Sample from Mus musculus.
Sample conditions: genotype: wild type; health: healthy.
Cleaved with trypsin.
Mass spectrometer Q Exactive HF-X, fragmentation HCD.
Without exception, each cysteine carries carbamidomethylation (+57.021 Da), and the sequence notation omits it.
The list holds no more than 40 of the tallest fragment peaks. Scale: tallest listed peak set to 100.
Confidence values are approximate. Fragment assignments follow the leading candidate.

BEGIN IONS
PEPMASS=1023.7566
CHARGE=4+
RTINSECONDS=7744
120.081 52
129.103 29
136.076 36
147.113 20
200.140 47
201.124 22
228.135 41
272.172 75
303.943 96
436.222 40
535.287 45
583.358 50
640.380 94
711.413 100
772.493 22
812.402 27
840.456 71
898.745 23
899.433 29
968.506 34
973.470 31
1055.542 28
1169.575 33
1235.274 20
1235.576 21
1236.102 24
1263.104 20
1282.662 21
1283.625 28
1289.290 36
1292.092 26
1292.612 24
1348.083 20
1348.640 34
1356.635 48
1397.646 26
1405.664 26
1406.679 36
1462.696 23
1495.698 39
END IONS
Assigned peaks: 272.172 y2 +PR; 583.358 y5 +PTL; 640.380 y6 +G; 711.413 y7 +A; 840.456 y8 +E; 968.506 y9 +Q; 1055.542 y10 +S; 1169.575 y11 +N; 1282.662 y12 +L; 228.135 b2 +QV; 1405.664 b26++; 200.140 a2; 120.081 imm F; 136.076 imm Y
Best hit: QVYGLNFGSKEDANVFASAMMHALEVLNSQEAGPTLPR
Confidence: 90%
Modified residues: none
Chemical formula: C179H279N49O57S2
Calculated mass: 4090.9881 Da
Mass error: +2.2 ppm
Share of listed intensity explained: 47%
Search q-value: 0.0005
Order taken from the database: Q1-V2, Y3-V26, P34-L36, P37-R38